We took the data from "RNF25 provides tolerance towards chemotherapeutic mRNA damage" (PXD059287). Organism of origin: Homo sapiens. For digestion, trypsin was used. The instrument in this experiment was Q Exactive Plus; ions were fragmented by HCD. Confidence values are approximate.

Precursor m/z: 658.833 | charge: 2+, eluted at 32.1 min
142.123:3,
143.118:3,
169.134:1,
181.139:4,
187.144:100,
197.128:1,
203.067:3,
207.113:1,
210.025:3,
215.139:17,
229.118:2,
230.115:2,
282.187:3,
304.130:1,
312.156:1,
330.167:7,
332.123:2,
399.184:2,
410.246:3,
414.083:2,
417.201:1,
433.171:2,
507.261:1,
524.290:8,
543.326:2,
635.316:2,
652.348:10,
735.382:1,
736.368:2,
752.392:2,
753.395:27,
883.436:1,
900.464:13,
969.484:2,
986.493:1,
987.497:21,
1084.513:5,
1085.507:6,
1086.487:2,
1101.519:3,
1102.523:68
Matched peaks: 181.14 -> y(1) +R(+6), 282.19 -> y(2) +T, 410.25 -> y(3) +Q, 524.29 -> y(4) +N, 652.35 -> y(5) +Q, 753.40 -> y(6) +T, 900.46 -> y(7) +F, 987.50 -> y(8) +S, 1102.52 -> y(9) +D, 215.14 -> b(2) +TI, 330.17 -> b(3) +D, 417.20 -> b(4) +S, 507.26 -> y(4)-NH3, 635.32 -> y(5)-NH3, 735.38 -> y(6)-H2O, 736.37 -> y(6)-NH3, 883.44 -> y(7)-NH3, 969.48 -> y(8)-H2O, 1084.51 -> y(9)-H2O, 1085.51 -> y(9)-NH3, 197.13 -> b(2)-H2O, 312.16 -> b(3)-H2O, 399.18 -> b(4)-H2O, 187.14 -> a(2), 203.07 -> int DS, 229.12 -> int ID, 230.12 -> int TQ
Ranked matches:
1) TIDSFTQNQTR(+6) (0.99)
Chemical formula: C48[13C]6H87N17O21
Explained intensity: 92%
Backbone bonds with an ion: 9 of 10
Protein match: Kinase D-interacting substrate of 220 kDa (KIDINS220, Q9ULH0)
Protein's organism: Homo sapiens
Neutral mass: 1315.651 Da
Order not fixed by the main ion series: T1-I2